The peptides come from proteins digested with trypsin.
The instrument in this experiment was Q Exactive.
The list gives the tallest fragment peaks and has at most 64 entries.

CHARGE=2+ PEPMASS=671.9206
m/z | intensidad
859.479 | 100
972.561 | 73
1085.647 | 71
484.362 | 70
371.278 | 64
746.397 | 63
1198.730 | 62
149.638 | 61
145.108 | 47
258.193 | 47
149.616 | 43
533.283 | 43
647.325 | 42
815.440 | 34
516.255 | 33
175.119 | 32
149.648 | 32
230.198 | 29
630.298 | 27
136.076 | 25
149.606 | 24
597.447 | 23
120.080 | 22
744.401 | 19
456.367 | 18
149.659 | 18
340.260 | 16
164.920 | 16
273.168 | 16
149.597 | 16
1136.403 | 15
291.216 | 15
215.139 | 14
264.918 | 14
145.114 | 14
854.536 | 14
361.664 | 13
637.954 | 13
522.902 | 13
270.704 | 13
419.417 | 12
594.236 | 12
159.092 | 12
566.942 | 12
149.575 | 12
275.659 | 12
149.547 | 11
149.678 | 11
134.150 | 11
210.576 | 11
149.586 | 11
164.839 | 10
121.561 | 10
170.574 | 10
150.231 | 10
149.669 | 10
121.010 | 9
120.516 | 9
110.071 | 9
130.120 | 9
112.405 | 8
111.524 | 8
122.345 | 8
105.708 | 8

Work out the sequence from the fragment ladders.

The 2+ precursor ion, m/z 671.9206, has neutral mass 1341.827 Da.

Take water plus a proton (19.018) as the start and read the y series from the C-terminus:
y1 175.119: +156.101 = R
y? 533.283: +358.164 = residues left unassigned
y? 647.325: +114.042 = N
y? 746.397: +99.072 = V
y? 859.479: +113.082 = L/I
y? 972.561: +113.082 = L/I
y? 1085.647: +113.086 = L/I
Remaining mass between the last y ion and MH+: 257.19 = L/I with the terminal +144.10

The b-ion series, read from the N-terminus, with a start of 1.007 (one proton):
b1 258.193: +257.186 = L/I with the terminal +144.10
b2 371.278: +113.085 = L/I
b3 484.362: +113.084 = L/I
b4 597.447: +113.085 = L/I

These steps get as far as [+144.1021]-LLLLVN[gap 358.164]R, leaving the gaps open. I and L are not distinguished.

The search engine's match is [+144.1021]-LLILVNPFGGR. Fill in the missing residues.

- PFGG: calculated 358.164, observed 358.164
The whole peptide comes to 1341.825 Da, against 1341.827 measured.

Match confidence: 0.99
Fragment matches:
- 175.119: y(1)
- 533.283: y(5)
- 647.325: y(6)
- 746.397: y(7)
- 859.479: y(8)
- 972.561: y(9)
- 1085.647: y(10)
- 258.193: b(1)
- 371.278: b(2)
- 484.362: b(3)
- 597.447: b(4)
- 516.255: y(5)-17
- 630.298: y(6)-17
- 230.198: a(1)
- 456.367: a(3)
- 340.260: internal LIL
- 120.080: imm. F
- 145.108: cleaved tag